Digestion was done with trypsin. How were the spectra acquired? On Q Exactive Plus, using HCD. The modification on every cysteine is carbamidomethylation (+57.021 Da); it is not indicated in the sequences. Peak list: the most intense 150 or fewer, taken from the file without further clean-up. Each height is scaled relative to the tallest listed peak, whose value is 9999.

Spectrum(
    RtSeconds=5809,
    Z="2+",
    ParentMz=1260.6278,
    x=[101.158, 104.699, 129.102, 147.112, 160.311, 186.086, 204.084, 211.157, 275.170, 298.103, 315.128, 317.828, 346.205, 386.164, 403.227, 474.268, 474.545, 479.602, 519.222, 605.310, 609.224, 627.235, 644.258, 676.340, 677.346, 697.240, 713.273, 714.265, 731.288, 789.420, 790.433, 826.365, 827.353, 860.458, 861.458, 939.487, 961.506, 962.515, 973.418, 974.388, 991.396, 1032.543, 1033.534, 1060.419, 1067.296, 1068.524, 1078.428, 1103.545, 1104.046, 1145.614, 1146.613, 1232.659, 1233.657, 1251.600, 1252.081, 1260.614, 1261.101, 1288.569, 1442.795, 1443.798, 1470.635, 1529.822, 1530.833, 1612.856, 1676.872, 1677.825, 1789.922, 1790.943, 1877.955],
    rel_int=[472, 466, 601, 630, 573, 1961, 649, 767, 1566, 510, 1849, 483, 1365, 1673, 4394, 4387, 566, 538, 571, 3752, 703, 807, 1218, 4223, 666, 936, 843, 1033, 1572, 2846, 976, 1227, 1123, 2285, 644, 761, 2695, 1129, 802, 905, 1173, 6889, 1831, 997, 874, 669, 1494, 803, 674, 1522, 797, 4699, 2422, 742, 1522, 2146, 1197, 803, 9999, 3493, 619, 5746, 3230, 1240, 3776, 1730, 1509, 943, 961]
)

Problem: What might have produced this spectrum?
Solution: NAEASGNSLM[Oxidation]SPISIATALAMAGAGAK - near certain

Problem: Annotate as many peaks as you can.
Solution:
| m/z | ion |
|---|---|
| 129.10 | y(1)-18 |
| 147.11 | y(1) |
| 186.09 | b(2) |
| 275.17 | y(3) |
| 298.10 | b(3)-17 |
| 315.13 | b(3) |
| 346.21 | y(4) |
| 386.16 | b(4) |
| 403.23 | y(5) |
| 474.27 | y(6) |
| 605.31 | y(7) |
| 627.24 | b(7)-17 |
| 644.26 | b(7) |
| 676.34 | y(8) |
| 677.35 | y(8) isotope |
| 713.27 | b(8)-18 |
| 714.27 | b(8)-17 |
| 731.29 | b(8) |
| 789.42 | y(9) |
| 826.37 | b(9)-18 |
| 827.35 | b(9)-17 |
| 860.46 | y(10) |
| 861.46 | y(10) isotope |
| 961.51 | y(11) |
| 962.52 | y(11) isotope |
| 974.39 | b(10)-17 |
| 991.40 | b(10) |
| 1032.54 | y(12) |
| 1060.42 | b(11)-18 |
| 1078.43 | b(11) |
| 1103.55 | y(24)(2+) |
| 1104.05 | y(24)(2+) isotope |
| 1145.61 | y(13) |
| 1146.61 | y(13) isotope |
| 1232.66 | y(14) |
| 1233.66 | y(14) isotope |
| 1251.60 | p-18(2+) |
| 1260.61 | p(2+) |
| 1288.57 | b(13) |
| 1442.80 | y(16) |
| 1443.80 | y(16) isotope |
| 1529.82 | y(17) |
| 1530.83 | y(17) isotope |
| 1612.86 | y(18)-64 |
| 1676.87 | y(18) |
| 1789.92 | y(19) |